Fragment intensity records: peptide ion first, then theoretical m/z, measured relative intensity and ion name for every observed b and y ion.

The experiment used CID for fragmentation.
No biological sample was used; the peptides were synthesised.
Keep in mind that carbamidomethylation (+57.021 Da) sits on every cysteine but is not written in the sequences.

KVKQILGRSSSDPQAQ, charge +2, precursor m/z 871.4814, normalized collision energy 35
346.172 (int. 2) (y3)
356.266 (int. 2) (b3)
443.225 (int. 43) (y4)
558.252 (int. 2) (y5)
597.408 (int. 3) (b5)
629.823 (int. 3) (y12²⁺)
645.284 (int. 1) (y6)
650.373 (int. 8) (b12²⁺)
693.852 (int. 3) (y13²⁺)
698.899 (int. 2) (b13²⁺)
710.492 (int. 7) (b6)
757.900 (int. 5) (y14²⁺)
762.928 (int. 19) (b14²⁺)
767.514 (int. 2) (b7)
798.447 (int. 83) (b15²⁺)
807.434 (int. 12) (y15²⁺)
819.348 (int. 3) (y8)
923.615 (int. 5) (b8)
975.449 (int. 2) (y9)
1010.647 (int. 2) (b9)
1032.470 (int. 12) (y10)
1097.679 (int. 3) (b10)
1145.555 (int. 10) (y11)
1184.711 (int. 2) (b11)
1258.639 (int. 4) (y12)
1299.738 (int. 100) (b12)
1386.697 (int. 4) (y13)
1396.791 (int. 1) (b13)
1524.849 (int. 2) (b14)
1595.886 (int. 1) (b15)

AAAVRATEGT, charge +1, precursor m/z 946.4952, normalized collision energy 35
313.187 (int. 2) (b4)
469.288 (int. 16) (b5)
540.325 (int. 3) (b6)
634.315 (int. 7) (y6)
641.373 (int. 5) (b7)
733.384 (int. 4) (y7)
770.416 (int. 100) (b8)
804.421 (int. 5) (y8)
827.437 (int. 88) (b9)
875.458 (int. 3) (y9)

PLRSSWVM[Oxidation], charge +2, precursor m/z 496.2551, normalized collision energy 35
166.053 (int. 35) (y1)
211.144 (int. 3) (b2)
265.122 (int. 19) (y2)
364.198 (int. 6) (b6²⁺)
367.245 (int. 8) (b3)
413.732 (int. 20) (b7²⁺)
451.201 (int. 5) (y3)
454.277 (int. 2) (b4)
541.309 (int. 7) (b5)
625.265 (int. 4) (y5)
727.389 (int. 36) (b6)
781.366 (int. 9) (y6)
826.457 (int. 100) (b7)
894.450 (int. 3) (y7)

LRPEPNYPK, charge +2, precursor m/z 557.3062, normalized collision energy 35
244.166 (int. 32) (y2)
270.192 (int. 16) (b2)
354.195 (int. 3) (b6²⁺)
367.245 (int. 2) (b3)
407.229 (int. 8) (y3)
422.714 (int. 5) (y7²⁺)
435.727 (int. 10) (b7²⁺)
484.253 (int. 3) (b8²⁺)
496.288 (int. 34) (b4)
500.764 (int. 4) (y8²⁺)
521.272 (int. 1) (y4)
593.341 (int. 1) (b5)
618.325 (int. 34) (y5)
707.383 (int. 31) (b6)
844.420 (int. 41) (y7)
870.447 (int. 100) (b7)

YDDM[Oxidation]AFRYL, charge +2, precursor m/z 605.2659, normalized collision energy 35
279.098 (int. 16) (b2)
295.165 (int. 44) (y2)
394.124 (int. 20) (b3)
451.266 (int. 87) (y3)
458.187 (int. 22) (b7²⁺)
466.221 (int. 16) (y7²⁺)
523.734 (int. 17) (y8²⁺)
539.719 (int. 100) (b8²⁺)
541.160 (int. 25) (b4)
598.335 (int. 61) (y4)
612.197 (int. 5) (b5)
669.372 (int. 42) (y5)
759.265 (int. 27) (b6)
816.407 (int. 18) (y6)
915.367 (int. 67) (b7)
931.434 (int. 54) (y7)
1046.461 (int. 8) (y8)
1078.430 (int. 18) (b8)

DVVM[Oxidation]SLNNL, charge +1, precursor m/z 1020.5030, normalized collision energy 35
314.171 (int. 2) (b3)
360.188 (int. 2) (y3)
461.206 (int. 15) (b4)
473.272 (int. 2) (y4)
548.238 (int. 12) (b5)
560.304 (int. 16) (y5)
661.323 (int. 43) (b6)
707.339 (int. 50) (y6)
775.365 (int. 38) (b7)
806.408 (int. 38) (y7)
889.408 (int. 100) (b8)
905.476 (int. 4) (y8)

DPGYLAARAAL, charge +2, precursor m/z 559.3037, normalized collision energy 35
203.139 (int. 2) (y2)
213.087 (int. 2) (b2)
270.108 (int. 5) (b3)
274.176 (int. 3) (y3)
422.719 (int. 13) (b8²⁺)
424.753 (int. 1) (y8²⁺)
430.277 (int. 7) (y4)
433.172 (int. 25) (b4)
453.264 (int. 2) (y9²⁺)
458.238 (int. 33) (b9²⁺)
493.756 (int. 100) (b10²⁺)
501.314 (int. 21) (y5)
546.256 (int. 19) (b5)
572.352 (int. 31) (y6)
617.293 (int. 12) (b6)
685.436 (int. 49) (y7)
688.330 (int. 7) (b7)
844.431 (int. 9) (b8)
848.499 (int. 3) (y8)
905.520 (int. 3) (y9)
915.468 (int. 14) (b9)
986.505 (int. 9) (b10)

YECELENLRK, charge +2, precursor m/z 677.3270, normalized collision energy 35
293.113 (int. 13) (b2)
303.214 (int. 7) (y2)
330.195 (int. 1) (y5²⁺)
386.737 (int. 2) (y6²⁺)
416.298 (int. 7) (y3)
451.259 (int. 2) (y7²⁺)
453.144 (int. 12) (b3)
530.341 (int. 30) (y4)
531.274 (int. 98) (y8²⁺)
582.186 (int. 9) (b4)
595.795 (int. 32) (y9²⁺)
604.274 (int. 14) (b9²⁺)
659.383 (int. 100) (y5)
695.271 (int. 5) (b5)
772.468 (int. 39) (y6)
824.313 (int. 5) (b6)
901.510 (int. 23) (y7)
938.356 (int. 3) (b7)
1051.440 (int. 3) (b8)
1061.541 (int. 38) (y8)
1190.583 (int. 3) (y9)
1207.541 (int. 11) (b9)

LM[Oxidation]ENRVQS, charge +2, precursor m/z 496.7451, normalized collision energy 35
234.108 (int. 6) (y2)
261.127 (int. 9) (b2)
333.177 (int. 3) (y3)
380.195 (int. 3) (b6²⁺)
390.169 (int. 3) (b3)
440.203 (int. 4) (y7²⁺)
444.224 (int. 100) (b7²⁺)
489.278 (int. 2) (y4)
603.321 (int. 5) (y5)
660.313 (int. 7) (b5)
732.363 (int. 31) (y6)
759.382 (int. 21) (b6)
887.440 (int. 1) (b7)

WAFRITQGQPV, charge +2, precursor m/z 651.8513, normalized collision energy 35
215.139 (int. 31) (y2)
258.124 (int. 2) (b2)
343.198 (int. 2) (y3)
400.219 (int. 4) (y4)
405.192 (int. 1) (b3)
449.759 (int. 1) (y8²⁺)
480.756 (int. 3) (b8²⁺)
523.293 (int. 4) (y9²⁺)
528.278 (int. 8) (y5)
544.785 (int. 15) (b9²⁺)
558.812 (int. 3) (y10²⁺)
561.293 (int. 5) (b4)
593.312 (int. 34) (b10²⁺)
629.325 (int. 28) (y6)
674.377 (int. 4) (b5)
742.409 (int. 3) (y7)
775.425 (int. 7) (b6)
898.510 (int. 2) (y8)
903.484 (int. 17) (b7)
960.505 (int. 3) (b8)
1045.579 (int. 3) (y9)
1088.564 (int. 100) (b9)